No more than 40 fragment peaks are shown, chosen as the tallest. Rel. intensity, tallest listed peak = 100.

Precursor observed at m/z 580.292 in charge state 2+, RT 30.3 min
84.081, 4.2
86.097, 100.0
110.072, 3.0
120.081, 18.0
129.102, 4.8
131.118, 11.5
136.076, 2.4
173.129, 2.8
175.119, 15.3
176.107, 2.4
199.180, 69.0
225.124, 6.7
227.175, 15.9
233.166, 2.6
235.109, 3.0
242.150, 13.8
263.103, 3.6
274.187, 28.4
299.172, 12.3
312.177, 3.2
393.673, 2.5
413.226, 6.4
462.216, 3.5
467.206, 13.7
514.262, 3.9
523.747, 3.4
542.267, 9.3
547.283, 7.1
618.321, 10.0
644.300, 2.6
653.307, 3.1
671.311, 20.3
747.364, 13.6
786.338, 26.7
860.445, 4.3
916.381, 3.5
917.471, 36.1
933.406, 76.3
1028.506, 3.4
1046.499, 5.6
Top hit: LIFDEETHR
Estimated confidence: 99%
Mods: none | Chemical formula: C51H78N14O17 | Monoisotopic mass: 1158.5669 Da | Explained intensity: 72% | Bond coverage: 8 of 8 | Precursor neutral mass: 1158.569 Da | Order taken from the database: none
Marked peaks: 175.119 y1; 312.177 y2; 413.226 y3; 542.267 y4; 671.311 y5; 786.338 y6; 393.673 y6++; 933.406 y7; 467.206 y7++; 1046.499 y8; 523.747 y8++; 227.175 b2; 747.364 b6; 653.307 y5-H2O; 916.381 y7-NH3; 199.180 a2; 235.109 int FD-CO; 263.103 int FD; 86.097 immonium L/I; 110.072 immonium H; 120.081 immonium F
Looks chimeric with: IQGLEASADVR, charge 2, m/z 579.81; its peaks: 242.150 b2; 274.187 y2; 299.172 b3; 547.283 y5; 618.321 y6; 860.445 y8; 917.471 y9

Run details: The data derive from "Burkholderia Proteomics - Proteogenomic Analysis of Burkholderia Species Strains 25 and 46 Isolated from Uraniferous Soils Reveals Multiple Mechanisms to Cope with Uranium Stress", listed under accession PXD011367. The sample was sourced from Burkholderia sp. H5.7(2011). The sample was digested using trypsin. Mass spectrometer used: Q Exactive.